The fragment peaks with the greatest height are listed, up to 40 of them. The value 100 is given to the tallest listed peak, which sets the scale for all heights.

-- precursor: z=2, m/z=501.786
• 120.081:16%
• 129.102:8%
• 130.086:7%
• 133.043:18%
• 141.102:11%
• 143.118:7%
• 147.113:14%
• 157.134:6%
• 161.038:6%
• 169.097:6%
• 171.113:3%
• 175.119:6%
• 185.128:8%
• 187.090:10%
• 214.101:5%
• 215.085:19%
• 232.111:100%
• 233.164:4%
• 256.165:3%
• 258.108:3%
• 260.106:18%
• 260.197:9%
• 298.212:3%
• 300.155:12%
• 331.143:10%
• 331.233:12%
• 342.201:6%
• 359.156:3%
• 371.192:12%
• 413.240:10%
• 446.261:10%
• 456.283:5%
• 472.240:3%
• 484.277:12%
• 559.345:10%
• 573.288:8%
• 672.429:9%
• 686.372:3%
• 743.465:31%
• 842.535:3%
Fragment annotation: 147.11 = y1+ +K; 260.20 = y2+ +L; 331.23 = y3+ +A; 446.26 = y4+ +D; 559.35 = y5+ +L; 672.43 = y6+ +L; 743.47 = y7+ +A; 842.54 = y8+ +V; 260.11 = b2+ +C[+57.0215]V; 331.14 = b3+ +A; 129.10 = y1-H2O+; 130.09 = y1-NH3+; 133.04 = a1+; 232.11 = a2+; 143.12 = internal VA-CO; 157.13 = internal AL-CO; 171.11 = internal VA; 185.13 = internal AL; 298.21 = internal ALL; 300.16 = internal LDA; 342.20 = internal LLD; 413.24 = internal ALLD
Hits:
#1 C[+57.0215]VALLDALK (0.99)
Modifications: carbamidomethylation on C1 | Formula: C44H79N11O13S | Matched intensity: 70% | Cleavages seen: 8 of 8 | Order not fixed by the main ion series: none

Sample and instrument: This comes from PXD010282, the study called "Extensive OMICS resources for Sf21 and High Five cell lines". Species listed for the study: Spodoptera frugiperda and Trichoplusia ni. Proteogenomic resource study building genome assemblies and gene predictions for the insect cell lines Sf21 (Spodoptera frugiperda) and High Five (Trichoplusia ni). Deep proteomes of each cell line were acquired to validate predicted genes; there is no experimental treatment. Recorded for this sample: strain: Sf21; material: cells; extract: tryptic peptides, high pH reversed-phase prefractionated; method: MaxQuant Andromeda peak list, HCD FTMS. Enzyme used for proteolysis: trypsin. Fragment peaks have been charge-reduced to 1+ wherever their charge could be determined.